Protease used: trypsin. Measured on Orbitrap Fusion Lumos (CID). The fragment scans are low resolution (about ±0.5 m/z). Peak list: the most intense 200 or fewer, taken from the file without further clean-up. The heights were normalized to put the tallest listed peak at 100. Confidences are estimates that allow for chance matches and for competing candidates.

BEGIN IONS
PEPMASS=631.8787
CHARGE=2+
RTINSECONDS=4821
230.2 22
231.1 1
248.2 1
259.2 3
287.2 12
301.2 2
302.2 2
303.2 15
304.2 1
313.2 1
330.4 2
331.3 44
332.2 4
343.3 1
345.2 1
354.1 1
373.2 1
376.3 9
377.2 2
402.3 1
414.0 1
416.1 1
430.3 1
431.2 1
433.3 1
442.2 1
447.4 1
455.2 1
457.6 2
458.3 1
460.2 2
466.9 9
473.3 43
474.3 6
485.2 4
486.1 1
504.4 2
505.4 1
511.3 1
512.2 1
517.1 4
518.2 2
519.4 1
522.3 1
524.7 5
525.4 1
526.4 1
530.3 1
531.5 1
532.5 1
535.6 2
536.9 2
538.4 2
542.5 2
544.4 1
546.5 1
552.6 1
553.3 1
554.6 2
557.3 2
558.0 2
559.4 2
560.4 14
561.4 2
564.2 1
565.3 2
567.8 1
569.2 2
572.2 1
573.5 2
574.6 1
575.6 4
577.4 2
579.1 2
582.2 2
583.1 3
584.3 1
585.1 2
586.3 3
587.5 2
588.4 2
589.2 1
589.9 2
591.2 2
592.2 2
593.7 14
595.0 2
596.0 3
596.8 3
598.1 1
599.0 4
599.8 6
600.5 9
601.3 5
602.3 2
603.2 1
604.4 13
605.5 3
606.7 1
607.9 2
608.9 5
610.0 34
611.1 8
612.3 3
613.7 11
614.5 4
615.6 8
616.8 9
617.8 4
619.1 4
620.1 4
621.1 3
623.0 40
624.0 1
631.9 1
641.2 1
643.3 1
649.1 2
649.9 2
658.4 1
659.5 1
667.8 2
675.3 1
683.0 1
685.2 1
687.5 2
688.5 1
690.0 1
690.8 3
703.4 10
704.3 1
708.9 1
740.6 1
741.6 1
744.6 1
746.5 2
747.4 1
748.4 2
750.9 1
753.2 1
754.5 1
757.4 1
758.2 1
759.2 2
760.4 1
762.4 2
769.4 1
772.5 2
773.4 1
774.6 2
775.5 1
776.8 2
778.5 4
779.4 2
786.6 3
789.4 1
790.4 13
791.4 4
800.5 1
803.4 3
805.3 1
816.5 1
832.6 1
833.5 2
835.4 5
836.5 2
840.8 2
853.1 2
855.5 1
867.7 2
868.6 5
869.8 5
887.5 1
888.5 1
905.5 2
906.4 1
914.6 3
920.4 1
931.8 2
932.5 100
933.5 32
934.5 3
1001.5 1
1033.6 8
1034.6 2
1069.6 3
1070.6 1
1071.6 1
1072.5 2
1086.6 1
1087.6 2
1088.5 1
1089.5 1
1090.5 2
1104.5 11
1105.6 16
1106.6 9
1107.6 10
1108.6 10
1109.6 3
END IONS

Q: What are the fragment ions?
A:
376.3  y1 +K[TMT6plex]
473.3  y2 +P
560.4  y3 +S
778.5  y5 +FA
835.4  y6 +G
932.5  y7 +P
466.9  y7 2+
331.3  b1 +[TMT6plex]-T
485.2  b3 +PG
703.4  b5 +FA
790.4  b6 +S
914.6  y7-H2O
772.5  b6-H2O
303.2  a1
623.0  precursor-H2O 2+
377.2  y1 13C
474.3  y2 13C
486.1  b3 13C
561.4  y3 13C
704.3  b5 13C
773.4  b6-H2O 13C
779.4  y5 13C
791.4  b6 13C
836.5  y6 13C
933.5  y7 13C

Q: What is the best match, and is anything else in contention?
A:
1. [TMT6plex]-TPGFASPK[TMT6plex] (prob. 95%)

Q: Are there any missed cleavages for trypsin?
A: There are none.

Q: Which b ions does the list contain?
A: b1, b3, b5 and b6.

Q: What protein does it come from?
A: Nuclear pore complex protein Nup153 (Nup153, E9Q3G8), residues 610 to 617.